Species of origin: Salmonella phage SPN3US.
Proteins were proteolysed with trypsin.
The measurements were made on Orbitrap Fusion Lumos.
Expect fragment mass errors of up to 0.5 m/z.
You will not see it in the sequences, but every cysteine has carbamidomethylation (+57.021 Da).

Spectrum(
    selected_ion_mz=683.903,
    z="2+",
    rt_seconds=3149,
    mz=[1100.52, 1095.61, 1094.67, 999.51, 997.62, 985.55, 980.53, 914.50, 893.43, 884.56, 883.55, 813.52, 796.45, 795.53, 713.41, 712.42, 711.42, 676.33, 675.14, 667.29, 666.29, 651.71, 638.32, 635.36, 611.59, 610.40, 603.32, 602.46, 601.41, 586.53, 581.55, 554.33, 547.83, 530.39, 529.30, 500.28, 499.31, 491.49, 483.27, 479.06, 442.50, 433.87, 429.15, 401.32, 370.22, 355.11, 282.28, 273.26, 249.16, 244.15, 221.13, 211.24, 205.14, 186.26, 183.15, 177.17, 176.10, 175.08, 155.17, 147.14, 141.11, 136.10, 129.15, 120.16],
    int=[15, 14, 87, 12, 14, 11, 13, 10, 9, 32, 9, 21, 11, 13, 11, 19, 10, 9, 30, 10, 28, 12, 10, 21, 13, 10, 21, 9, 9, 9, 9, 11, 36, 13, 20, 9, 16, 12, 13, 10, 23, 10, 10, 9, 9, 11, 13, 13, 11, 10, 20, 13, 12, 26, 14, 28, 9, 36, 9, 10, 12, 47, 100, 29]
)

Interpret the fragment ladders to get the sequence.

The 2+ precursor ion, m/z 683.903, has neutral mass 1365.791 Da.

y series, C-terminal end first, starting from the mass of water plus a proton (19.018):
y1 175.08: +156.06 = R
y3 401.32: +226.24 = maybe E + P, or L/I + L/I; order not shown
y4 529.30: +127.98 = K/Q
y5 666.29: +136.99 = H
y6 813.52: +147.23 = F
y7 884.56: +71.04 = A
y8 997.62: +113.06 = L/I
y9 1094.67: +97.05 = P
Spacing between the final y ion and MH+: 272.13 = a gap of unknown composition

b ions: N-terminus first, starting mass one proton (1.007):
b? 273.26: +272.25 = a gap of unknown composition
b? 370.22: +96.96 = P
b? 483.27: +113.05 = L/I
b? 554.33: +71.06 = A

What the steps support is [272.25 Da]PLAFH(K/Q)[226.24 Da]R; they leave the rest open. L = Leu or Ile.

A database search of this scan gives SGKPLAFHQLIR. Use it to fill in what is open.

Gap 272.25 -> SGK (272.148)
Gap 226.24 -> LI (226.168)
The peptide's calculated mass is 1365.788 Da.

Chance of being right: 99%
Labelled peaks:
mz,ion
120.16,F immonium
175.08,y1
273.26,b3
370.22,b4
401.32,y3
483.27,b5
499.31,y8 2+
529.30,y4
547.83,y9 2+
554.33,b6
666.29,y5
667.29,y5 isotope
675.14,precursor-H2O 2+
813.52,y6
884.56,y7
980.53,y8-NH3
997.62,y8
1094.67,y9
1095.61,y9 isotope